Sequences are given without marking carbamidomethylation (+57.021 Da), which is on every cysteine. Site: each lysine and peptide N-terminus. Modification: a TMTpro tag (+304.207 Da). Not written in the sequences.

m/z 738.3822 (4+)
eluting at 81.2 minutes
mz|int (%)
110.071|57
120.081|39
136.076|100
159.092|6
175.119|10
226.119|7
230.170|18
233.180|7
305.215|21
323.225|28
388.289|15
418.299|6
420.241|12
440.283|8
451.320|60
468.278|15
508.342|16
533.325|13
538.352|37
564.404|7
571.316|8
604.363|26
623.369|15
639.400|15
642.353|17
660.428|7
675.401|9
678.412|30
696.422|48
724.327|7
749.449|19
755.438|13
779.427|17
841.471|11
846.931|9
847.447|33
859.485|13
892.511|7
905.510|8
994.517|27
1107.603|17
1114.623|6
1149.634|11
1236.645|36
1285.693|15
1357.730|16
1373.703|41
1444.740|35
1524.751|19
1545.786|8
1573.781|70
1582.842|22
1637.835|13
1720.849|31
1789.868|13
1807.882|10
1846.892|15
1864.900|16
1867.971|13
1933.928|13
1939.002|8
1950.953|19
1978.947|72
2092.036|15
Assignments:
451.320	y1
538.352	y2
639.400	y3
696.422	y4
859.485	y5
420.241	b1
533.325	b2
604.363	b3
675.401	b4
847.447	b6
994.517	b7
1107.603	b8
1236.645	b9
1373.703	b10
1444.740	b11
1573.781	b12
1720.849	b13
1807.882	b14
1864.900	b15
1978.947	b16
2092.036	b17
678.412	y4-H2O
841.471	y5-H2O
1939.002	y15-H2O
1789.868	b14-H2O
1846.892	b15-H2O
1545.786	a12
1950.953	a16
110.071	imm H
120.081	imm F
136.076	imm Y
305.215	cleaved tag
Top candidate: DIAAGDFIEHAEFSGNLYGTSK, 99%
Modifications: only the fixed ones
Backbone bonds with an ion: 20 of 21
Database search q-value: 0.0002
Source protein: Guanylate kinase (Guk1, A6HEY0)
Protein positions: 85-106
Protein's organism: Rattus norvegicus
Residues the ladder does not order: G5-D6

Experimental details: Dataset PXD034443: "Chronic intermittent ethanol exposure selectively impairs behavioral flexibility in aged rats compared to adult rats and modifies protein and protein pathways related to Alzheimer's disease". Organism of origin: Rattus norvegicus. Experimental condition: material: hippocampus; time: young adult (8 weeks old at start); tmt mix: ethanol gavage and water gavage rats; fraction: 21. Digested with trypsin. Spectra were acquired on Q Exactive HF.